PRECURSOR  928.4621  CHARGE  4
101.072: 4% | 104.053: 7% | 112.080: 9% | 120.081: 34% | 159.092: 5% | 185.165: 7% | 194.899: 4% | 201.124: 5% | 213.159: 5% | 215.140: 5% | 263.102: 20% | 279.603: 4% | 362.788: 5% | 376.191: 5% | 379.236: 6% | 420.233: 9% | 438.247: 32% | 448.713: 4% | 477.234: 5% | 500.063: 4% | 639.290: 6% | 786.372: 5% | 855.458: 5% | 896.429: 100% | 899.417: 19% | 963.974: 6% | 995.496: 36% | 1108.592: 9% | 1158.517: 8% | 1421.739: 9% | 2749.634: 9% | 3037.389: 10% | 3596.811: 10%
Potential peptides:
- FDLTPPALFSGDNMQISNNNIEALIVPMETPHGK	90%
Mods: none; Precursor mass error: +2.0 ppm; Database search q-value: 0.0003; From protein: Chemotaxis protein CheX (cheX, S5ZTX7); Location: 110-143; Measured neutral mass: 3709.819 Da; Residues the ladder does not order: F1-D2, P5-L8, F9-I21, E22-L24, P27-T30, P31-K34
Matched peaks:
* 101.07 = imm(Q)
* 104.05 = imm(M)
* 120.08 = imm(F)
* 185.17 = internal IV-CO
* 201.12 = internal IS
* 213.16 = internal IV
* 215.14 = internal LT
* 263.10 = b(2)
* 376.19 = b(3)
* 379.24 = internal PPAL
* 420.23 = y(4)-H2O
* 438.25 = y(4)
* 448.71 = y(8)²⁺
* 477.23 = b(4)
* 855.46 = b(8)
* 896.43 = y(8)
* 995.50 = y(9)
* 1108.59 = y(10)
* 1421.74 = y(13)

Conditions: Conditions of this sample: organism: Treponema pedis; material: cell pellet. Cleaved with trypsin. Instrument of acquisition: Q Exactive.